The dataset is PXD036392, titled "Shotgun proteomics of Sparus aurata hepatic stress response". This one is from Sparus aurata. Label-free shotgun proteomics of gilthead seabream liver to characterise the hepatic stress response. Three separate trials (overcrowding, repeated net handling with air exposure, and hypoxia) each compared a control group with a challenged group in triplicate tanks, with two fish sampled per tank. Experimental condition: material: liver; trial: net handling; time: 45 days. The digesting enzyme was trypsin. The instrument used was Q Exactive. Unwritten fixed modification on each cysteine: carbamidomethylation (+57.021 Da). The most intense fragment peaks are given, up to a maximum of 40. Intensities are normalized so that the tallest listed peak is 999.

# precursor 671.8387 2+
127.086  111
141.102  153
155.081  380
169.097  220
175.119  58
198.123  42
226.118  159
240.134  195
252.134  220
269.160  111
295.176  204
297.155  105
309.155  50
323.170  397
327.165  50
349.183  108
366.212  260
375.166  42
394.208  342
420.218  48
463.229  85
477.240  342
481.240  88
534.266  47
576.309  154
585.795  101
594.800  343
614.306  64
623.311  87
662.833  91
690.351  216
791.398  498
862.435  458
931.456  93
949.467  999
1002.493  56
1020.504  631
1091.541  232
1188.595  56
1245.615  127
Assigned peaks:
| m/z | ion |
|---|---|
| 175.12 | y1 |
| 349.18 | y3 |
| 477.24 | y4 |
| 623.31 | b7-H2O |
| 662.83 | p-H2O^2 |
Interpretation: QVASSPAQPQSSR, leaning, 65%; alternatively another sequence or form, doubtful, 35%